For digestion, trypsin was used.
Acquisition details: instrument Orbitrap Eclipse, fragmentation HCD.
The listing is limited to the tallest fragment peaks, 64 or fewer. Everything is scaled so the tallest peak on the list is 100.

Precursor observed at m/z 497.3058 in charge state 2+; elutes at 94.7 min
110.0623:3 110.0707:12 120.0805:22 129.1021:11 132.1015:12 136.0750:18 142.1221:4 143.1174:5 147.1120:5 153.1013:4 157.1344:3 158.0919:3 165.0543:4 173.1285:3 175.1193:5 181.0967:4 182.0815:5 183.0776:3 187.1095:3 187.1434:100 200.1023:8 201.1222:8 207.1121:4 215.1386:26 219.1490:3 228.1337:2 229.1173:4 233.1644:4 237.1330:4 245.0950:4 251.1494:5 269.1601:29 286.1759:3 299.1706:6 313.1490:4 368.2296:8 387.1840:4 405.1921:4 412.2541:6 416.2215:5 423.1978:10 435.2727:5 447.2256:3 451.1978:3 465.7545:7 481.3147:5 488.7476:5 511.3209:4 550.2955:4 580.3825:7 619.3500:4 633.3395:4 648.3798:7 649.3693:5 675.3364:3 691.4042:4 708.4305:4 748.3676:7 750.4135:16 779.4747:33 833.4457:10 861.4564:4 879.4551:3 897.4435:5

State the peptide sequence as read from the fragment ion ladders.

The precursor m/z of 497.3058 at charge 2+ translates to a neutral mass of 992.597 Da.

Series: y; read from: C-terminus; start: water plus a proton (19.018):
y1 132.1015: +113.0837 = L/I
y2 269.1601: +137.0586 = H
y3 368.2296: +99.0695 = V
y4 481.3147: +113.0851 = L/I
y5 580.3825: +99.0678 = V
y7 779.4747: +199.0922 = perhaps A + Q (order unknown)
Step from the final y ion to the whole peptide (MH+): 214.13 = perhaps L/I + T (order unknown)

b ions: N-terminus first, starting mass one proton (1.007):
b2 215.1386: +214.1313 = perhaps L/I + T (order unknown)
b3 286.1759: +71.0373 = A

b 286.1759 plus y 580.3825 differs from the neutral mass plus two protons by 128.05 = Q

From these steps alone: <gap 214.1313>AQVLVHL. Read L as L or I.

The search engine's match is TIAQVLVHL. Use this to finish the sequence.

TI accounts for the 214.1313 gap (calc. 214.132).
Whole peptide: calculated 992.602 Da, measured 992.597.

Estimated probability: 0.99
Assigned peaks: y1+ (132.1015), y2+ (269.1601), y3+ (368.2296), y4+ (481.3147), y5+ (580.3825), y7+ (779.4747), b2+ (215.1386), b3+ (286.1759), y2-H2O+ (251.1494), a2+ (187.1434), int(AQ) (200.1023), int(QV) (228.1337), int(VH) (237.1330), int(AQV) (299.1706), int(IAQV) (412.2541), Imm-H (110.0707)